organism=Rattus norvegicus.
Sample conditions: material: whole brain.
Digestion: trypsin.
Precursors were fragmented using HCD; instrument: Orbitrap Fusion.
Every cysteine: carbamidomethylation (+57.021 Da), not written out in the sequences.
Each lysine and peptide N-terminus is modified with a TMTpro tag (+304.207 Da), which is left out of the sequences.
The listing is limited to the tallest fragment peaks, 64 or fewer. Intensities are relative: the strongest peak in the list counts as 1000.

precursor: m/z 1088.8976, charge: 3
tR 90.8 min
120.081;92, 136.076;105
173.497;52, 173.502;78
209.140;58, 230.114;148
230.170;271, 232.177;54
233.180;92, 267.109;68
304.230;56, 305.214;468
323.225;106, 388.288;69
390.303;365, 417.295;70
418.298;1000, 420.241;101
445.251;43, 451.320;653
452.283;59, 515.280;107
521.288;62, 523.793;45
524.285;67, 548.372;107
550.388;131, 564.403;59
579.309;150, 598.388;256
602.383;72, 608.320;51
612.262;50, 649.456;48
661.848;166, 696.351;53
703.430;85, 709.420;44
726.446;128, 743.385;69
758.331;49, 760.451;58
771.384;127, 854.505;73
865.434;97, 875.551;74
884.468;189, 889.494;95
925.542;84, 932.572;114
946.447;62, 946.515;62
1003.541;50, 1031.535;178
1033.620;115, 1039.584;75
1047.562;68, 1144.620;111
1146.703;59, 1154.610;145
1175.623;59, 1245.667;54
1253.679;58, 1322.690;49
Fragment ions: y1 451.320 | y2 598.388 | y3 726.446 | y4 854.505 | y5 925.542 | y6 1039.584 | y7 1154.610 | y8 1253.679 | b1 418.298 | b3 602.383 | b4 703.430 | b5 760.451 | b6 889.494 | b7 946.515 | b8 1047.562 | b9 1175.623 | b10 1322.690 | y3-NH3 709.420 | a1 390.303 | internal TQ 230.114 | internal EH 267.109 | immonium F 120.081 | immonium Y 136.076 | cleaved tag 305.214
Likeliest peptide: LPSTGEGTQFYLFEHVDNAQQFK
Est. probability: 99%
Molecular formula: C137[13C]14H224N32[15N]4O44; Calculated mass: 3263.6748 Da; Bond coverage: 17 of 22; Organism: Rattus norvegicus; Stretches of unproven order: P2-S3, Y11-H15